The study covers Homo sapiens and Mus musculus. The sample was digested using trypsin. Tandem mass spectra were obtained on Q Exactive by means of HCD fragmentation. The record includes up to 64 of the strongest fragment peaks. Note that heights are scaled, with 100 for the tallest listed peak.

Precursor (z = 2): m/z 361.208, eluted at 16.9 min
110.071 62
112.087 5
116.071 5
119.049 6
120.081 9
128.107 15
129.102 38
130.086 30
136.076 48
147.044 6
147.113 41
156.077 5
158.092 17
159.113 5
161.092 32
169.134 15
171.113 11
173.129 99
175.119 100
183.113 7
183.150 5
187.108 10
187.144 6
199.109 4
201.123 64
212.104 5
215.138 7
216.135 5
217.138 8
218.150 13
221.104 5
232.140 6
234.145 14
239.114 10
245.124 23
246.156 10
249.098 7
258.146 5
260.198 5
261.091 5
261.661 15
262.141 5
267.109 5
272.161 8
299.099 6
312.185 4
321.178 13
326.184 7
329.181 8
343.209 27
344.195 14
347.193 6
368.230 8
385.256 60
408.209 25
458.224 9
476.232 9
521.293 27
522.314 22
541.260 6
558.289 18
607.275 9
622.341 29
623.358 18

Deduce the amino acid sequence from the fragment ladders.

The neutral mass calculated from the precursor m/z 361.208 and charge 2+ is 720.401 Da.

y series, C-terminal end first, starting from the mass of water plus a proton (19.018):
y1 147.113: +128.095 = K
y2 234.145: +87.032 = S
y3 321.178: +87.033 = S
y4 408.209: +87.031 = S
y5 521.293: +113.084 = L/I
y6 622.341: +101.048 = T
Gap from the last y ion to MH+: 99.07 = V

The matched peptide is VTLSSSK, calculated mass 720.402 Da. The masses do not tell L from I, so that choice is not read from the ladders.

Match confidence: near certain
Assigned peaks: y1-H2O (129.10) | y1-NH3 (130.09) | y1 (147.11) | a2 (173.13) | b2-H2O (183.11) | b2 (201.12) | y2-H2O (216.14) | y2 (234.15) | y3 (321.18) | y4 (408.21) | y5 (521.29) | y6 (622.34)